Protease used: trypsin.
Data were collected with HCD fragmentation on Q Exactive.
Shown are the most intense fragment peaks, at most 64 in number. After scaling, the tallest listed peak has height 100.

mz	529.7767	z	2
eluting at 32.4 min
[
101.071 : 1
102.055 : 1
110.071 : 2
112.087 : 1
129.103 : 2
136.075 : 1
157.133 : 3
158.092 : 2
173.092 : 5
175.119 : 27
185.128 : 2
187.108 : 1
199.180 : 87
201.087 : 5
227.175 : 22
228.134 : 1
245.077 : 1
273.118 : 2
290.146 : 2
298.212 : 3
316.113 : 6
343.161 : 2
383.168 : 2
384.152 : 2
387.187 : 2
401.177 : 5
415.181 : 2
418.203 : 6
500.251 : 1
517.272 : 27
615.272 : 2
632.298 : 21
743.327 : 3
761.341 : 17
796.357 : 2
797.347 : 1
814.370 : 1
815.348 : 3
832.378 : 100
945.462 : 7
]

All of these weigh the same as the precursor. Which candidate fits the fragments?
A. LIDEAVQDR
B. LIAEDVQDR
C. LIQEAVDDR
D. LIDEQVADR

Candidate B, LIAEDVQDR.

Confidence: very high
Ion assignments:
m/z 101.071: imm. Q
m/z 102.055: imm. E
m/z 112.087: imm. R-NH3
m/z 157.133: internal-IA-CO
m/z 158.092: y1-NH3
m/z 173.092: internal-AE-CO
m/z 175.119: y1
m/z 185.128: internal-IA
m/z 199.180: a2
m/z 201.087: internal-AE
m/z 227.175: b2
m/z 228.134: internal-VQ
m/z 245.077: internal-ED
m/z 273.118: y2-NH3
m/z 290.146: y2
m/z 298.212: b3
m/z 316.113: internal-AED
m/z 343.161: internal-DVQ
m/z 401.177: y3-NH3
m/z 415.181: internal-AEDV
m/z 418.203: y3
m/z 517.272: y4
m/z 615.272: y5-NH3
m/z 632.298: y5
m/z 743.327: y6-H2O
m/z 761.341: y6
m/z 814.370: y7-H2O
m/z 815.348: y7-NH3
m/z 832.378: y7
m/z 945.462: y8